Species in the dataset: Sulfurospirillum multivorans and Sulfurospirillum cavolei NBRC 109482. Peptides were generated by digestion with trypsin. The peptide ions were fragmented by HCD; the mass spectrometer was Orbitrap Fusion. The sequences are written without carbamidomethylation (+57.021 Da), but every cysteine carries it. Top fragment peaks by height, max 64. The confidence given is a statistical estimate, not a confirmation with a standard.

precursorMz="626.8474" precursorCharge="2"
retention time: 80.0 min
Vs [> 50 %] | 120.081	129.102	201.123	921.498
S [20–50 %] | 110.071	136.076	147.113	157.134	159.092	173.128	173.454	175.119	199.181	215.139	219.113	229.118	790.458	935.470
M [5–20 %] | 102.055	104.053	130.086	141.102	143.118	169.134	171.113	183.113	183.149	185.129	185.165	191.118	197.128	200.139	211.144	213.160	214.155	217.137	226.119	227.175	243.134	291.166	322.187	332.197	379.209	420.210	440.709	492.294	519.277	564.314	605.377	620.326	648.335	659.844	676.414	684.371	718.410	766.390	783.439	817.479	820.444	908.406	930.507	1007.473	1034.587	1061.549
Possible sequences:
  FAIMNALIGFR - 99%
Modified residues: none; Protein match: Aminodeoxychorismate lyase (SMUL_2276, A0AA86ANA0); Location: 178-188; Neutral mass: 1251.680 Da
Assigned peaks: 104.053 -> imm. M | 120.081 -> imm. F | 175.119 -> y1 | 191.118 -> a2 | 219.113 -> b2 | 322.187 -> y2 | 332.197 -> b3 | 379.209 -> y3 | 492.294 -> y4 | 605.377 -> y5 | 676.414 -> y6 | 790.458 -> y7 | 921.498 -> y8 | 1034.587 -> y9 | 1061.549 -> b10-NH3